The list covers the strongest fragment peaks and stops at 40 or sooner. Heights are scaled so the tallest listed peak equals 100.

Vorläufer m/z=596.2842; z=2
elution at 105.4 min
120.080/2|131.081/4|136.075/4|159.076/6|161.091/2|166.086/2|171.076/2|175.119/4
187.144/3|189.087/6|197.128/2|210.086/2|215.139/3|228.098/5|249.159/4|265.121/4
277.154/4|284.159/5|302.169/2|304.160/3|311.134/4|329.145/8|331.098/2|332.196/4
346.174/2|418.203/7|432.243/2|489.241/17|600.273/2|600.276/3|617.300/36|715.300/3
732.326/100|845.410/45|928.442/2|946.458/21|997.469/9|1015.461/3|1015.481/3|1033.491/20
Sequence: ASSTLDQANER
Conf.: 99%
Could also be: none in contention
Mods: none; Chemical formula: C46H78N16O21; Intensity explained: 86%; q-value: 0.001; Order taken from the database: A1-S2
Peak labels: a2 = 131.081 | b2 = 159.076 | int ST-CO = 161.091 | int ST-H2O = 171.076 | y1 = 175.119 | int TL-CO = 187.144 | int ST = 189.087 | int TL-H2O = 197.128 | int TL = 215.139 | b3-H2O = 228.098 | int STL-H2O = 284.159 | int STL = 302.169 | y2 = 304.160 | b4-H2O = 329.145 | y3 = 418.203 | y4 = 489.241 | y5-NH3 = 600.273 | y5 = 617.300 | y6-NH3 = 715.300 | y6 = 732.326 | y7 = 845.410 | y8-H2O = 928.442 | y8 = 946.458 | y9-H2O = 1015.481 | y9 = 1033.491

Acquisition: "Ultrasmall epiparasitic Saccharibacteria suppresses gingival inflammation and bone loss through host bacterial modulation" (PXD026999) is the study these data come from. Source species: Schaalia odontolytica. Cells grown 24 h in BHI; SDS boiling, freeze-thaw and washes to purify cell walls; mutanolysin release of cell wall proteins; FASP trypsin digestion; C18 cleanup; nanoLC-MS/MS on Orbitrap Fusion. Recorded for this sample: material: cell wall; medium: brain heart infusion (BHI) broth; time: 24 h growth; extract: mutanolysin-released cell wall proteins. Proteins were cut into peptides with trypsin. Data were collected on Orbitrap Fusion.